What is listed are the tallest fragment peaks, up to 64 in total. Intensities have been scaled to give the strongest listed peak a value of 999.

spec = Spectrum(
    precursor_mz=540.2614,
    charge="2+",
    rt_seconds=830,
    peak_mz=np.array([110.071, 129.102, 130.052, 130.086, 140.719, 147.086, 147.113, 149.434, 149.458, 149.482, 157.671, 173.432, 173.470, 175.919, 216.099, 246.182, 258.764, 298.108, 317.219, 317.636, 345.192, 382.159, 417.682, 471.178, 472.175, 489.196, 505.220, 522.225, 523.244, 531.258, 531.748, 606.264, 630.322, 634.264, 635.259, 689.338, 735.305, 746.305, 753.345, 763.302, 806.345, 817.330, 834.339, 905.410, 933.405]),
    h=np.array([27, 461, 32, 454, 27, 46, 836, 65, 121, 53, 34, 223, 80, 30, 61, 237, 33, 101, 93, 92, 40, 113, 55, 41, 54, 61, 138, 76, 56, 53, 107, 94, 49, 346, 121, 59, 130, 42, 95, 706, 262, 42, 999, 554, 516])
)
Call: RTSC(+57.02)EEAVK
Match probability: 99%
PTMs: carbamidomethylation on C4
Chemical formula: C42H74N14O17S
Backbone bonds with an ion: 6 of 8
From protein: Galactokinase (galK, Q8RHD0)
Location: 228-236
Order not shown by the fragments: R1-S3
Fragment ions: 147.113 (y1), 246.182 (y2), 317.219 (y3), 345.192 (b3), 505.220 (b4), 634.264 (b5), 317.636 (b5²⁺), 763.302 (b6), 382.159 (b6²⁺), 834.339 (b7), 417.682 (b7²⁺), 933.405 (b8), 129.102 (y1-H2O), 130.086 (y1-NH3), 905.410 (y8-H2O), 817.330 (b7-NH3), 606.264 (a5), 806.345 (a7), 531.258 (precursor-H2O²⁺), 531.748 (precursor-NH3²⁺)

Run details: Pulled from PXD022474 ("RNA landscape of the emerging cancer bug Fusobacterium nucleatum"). The sample analysed here came from Fusobacterium nucleatum subsp. nucleatum ATCC 23726. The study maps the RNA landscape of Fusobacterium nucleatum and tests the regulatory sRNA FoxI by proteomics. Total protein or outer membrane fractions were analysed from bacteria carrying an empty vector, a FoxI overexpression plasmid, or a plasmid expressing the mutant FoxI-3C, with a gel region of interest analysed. Conditions of this sample: strain: ATCC 23726. Peptides were produced with trypsin as the protease. Spectra were acquired by HCD fragmentation; the instrument was Orbitrap Fusion.